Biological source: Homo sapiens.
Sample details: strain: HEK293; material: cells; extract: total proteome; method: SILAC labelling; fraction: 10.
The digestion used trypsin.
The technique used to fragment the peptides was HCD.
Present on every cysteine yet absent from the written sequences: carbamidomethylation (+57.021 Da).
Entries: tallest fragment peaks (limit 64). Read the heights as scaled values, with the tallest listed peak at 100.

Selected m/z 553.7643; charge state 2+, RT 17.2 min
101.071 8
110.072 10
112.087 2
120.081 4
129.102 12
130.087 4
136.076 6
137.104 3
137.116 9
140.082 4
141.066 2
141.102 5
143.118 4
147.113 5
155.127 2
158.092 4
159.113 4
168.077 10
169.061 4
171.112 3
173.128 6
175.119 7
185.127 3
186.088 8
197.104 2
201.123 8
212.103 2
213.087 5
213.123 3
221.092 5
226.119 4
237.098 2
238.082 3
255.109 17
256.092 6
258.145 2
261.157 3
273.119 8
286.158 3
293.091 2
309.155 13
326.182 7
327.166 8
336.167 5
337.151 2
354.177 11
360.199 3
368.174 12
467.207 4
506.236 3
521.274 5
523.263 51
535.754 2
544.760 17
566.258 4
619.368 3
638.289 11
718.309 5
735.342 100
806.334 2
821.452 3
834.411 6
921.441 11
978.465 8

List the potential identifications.
1) QGSVPDYGQR (confidence 0.99)

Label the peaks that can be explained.
175.12,y1+
360.20,y3+
523.26,y4+
638.29,y5+
735.34,y6+
368.17,y6++
834.41,y7+
921.44,y8+
978.47,y9+
186.09,b2+
273.12,b3+
506.24,y4-NH3+
718.31,y6-NH3+
168.08,b2-H2O+
169.06,b2-NH3+
255.11,b3-H2O+
256.09,b3-NH3+
354.18,b4-H2O+
566.26,b6-H2O+
101.07,a1+
158.09,a2+
544.76,prec-H2O++
213.09,internal PD
221.09,internal YG
112.09,imm R-NH3
136.08,imm Y